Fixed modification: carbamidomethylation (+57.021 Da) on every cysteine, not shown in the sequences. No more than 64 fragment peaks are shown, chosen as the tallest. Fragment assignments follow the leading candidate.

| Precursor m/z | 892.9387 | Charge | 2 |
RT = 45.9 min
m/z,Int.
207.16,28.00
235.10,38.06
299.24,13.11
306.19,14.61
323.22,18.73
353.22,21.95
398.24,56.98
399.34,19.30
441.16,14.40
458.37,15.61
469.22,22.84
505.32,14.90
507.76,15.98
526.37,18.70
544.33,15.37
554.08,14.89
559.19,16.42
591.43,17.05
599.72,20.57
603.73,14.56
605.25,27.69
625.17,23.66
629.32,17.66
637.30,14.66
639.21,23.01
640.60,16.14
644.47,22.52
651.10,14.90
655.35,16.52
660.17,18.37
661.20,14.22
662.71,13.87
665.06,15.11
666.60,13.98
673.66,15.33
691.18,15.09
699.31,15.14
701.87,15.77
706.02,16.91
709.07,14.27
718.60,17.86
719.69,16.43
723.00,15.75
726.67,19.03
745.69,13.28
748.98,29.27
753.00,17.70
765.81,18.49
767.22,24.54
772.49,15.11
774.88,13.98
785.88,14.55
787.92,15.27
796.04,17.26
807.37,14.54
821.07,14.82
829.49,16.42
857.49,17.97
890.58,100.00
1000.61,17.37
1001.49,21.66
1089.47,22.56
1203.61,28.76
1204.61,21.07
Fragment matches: y5 = 605.25, y8 = 890.58, y10 = 1089.47, y11 = 1203.61, y15++ = 857.49, b2 = 235.10, b3 = 398.24, b4 = 469.22, y9-NH3 = 1001.49, a2 = 207.16, a4 = 441.16, b3 M+1 = 399.34, y11 M+1 = 1204.61
Candidates:
1) AYYALNAQPSTEELSK [confident, 99%]
PTMs: none | Chemical formula: C79H121N19O28 | Calculated monoisotopic mass: 1783.8628 Da | Precursor error: +0.0 ppm | Bonds covered: 8 of 15 | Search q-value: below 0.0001 | Source protein: Zinc finger E-box-binding homeobox 1 (Zeb1, Q64318) | Position in protein: 576-591 | Observed mass: 1783.863 Da | Residues whose order the peaks leave open: A7-Q8, P9-T11, E12-K16

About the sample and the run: The sample under study is from Mus musculus. enzyme=trypsin. Expect fragment mass errors of up to 0.5 m/z.